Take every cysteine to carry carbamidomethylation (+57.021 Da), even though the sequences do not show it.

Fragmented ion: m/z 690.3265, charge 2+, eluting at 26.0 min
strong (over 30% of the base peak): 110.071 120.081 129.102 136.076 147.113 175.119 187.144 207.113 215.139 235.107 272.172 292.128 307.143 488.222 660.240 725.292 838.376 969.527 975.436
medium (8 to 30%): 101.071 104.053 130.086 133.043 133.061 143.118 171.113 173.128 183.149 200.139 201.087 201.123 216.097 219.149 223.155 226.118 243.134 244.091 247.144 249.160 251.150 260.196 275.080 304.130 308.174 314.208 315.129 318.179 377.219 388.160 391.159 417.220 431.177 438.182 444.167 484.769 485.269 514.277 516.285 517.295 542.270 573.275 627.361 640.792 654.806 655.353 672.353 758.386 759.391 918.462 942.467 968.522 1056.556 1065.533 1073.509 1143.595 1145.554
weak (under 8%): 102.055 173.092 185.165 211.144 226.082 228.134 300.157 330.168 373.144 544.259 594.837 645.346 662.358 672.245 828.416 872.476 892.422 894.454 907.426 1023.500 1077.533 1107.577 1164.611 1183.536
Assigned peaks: 207.113: a2, 292.128: b3, 136.076: imm. Y, 235.107: b2, 725.292: y6, 110.071: imm. H, 147.113: y1, 488.222: y8(2+), 129.102: y1-H2O, 307.143: y2, 975.436: y8, 838.376: y7, 133.043: imm. C(cam), 542.270: b5, 130.086: y1-NH3, 655.353: b6, 438.182: y3, 573.275: y10(2+), 942.467: b9, 514.277: a5, 104.053: imm. M, 627.361: a6, 654.806: y11(2+), 1073.509: b10, 102.055: imm. E
Sequence: AYGIHLGTEMCK
Conf.: 0.99
Monoisotopic mass: 1378.6373 Da
Precursor mass error: +0.8 ppm
Order not fixed by the main ion series: G7-E9
Further peaks fit a co-eluting peptide: SFSSPLNQVQNR, charge 2, m/z 688.85; its peaks: 175.119: y1, 417.220: y3, 516.285: y4, 758.386: y6, 968.522: y8

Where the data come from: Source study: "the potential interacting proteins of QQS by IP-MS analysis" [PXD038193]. Sample organism: Arabidopsis thaliana. Sample details: material: anthers; time: flower stage 12-15; genotype: wild type; extract: anti-FLAG immunoprecipitation. Enzymatic digestion was performed using trypsin. Instrument used: LTQ. Fragmentation used: HCD.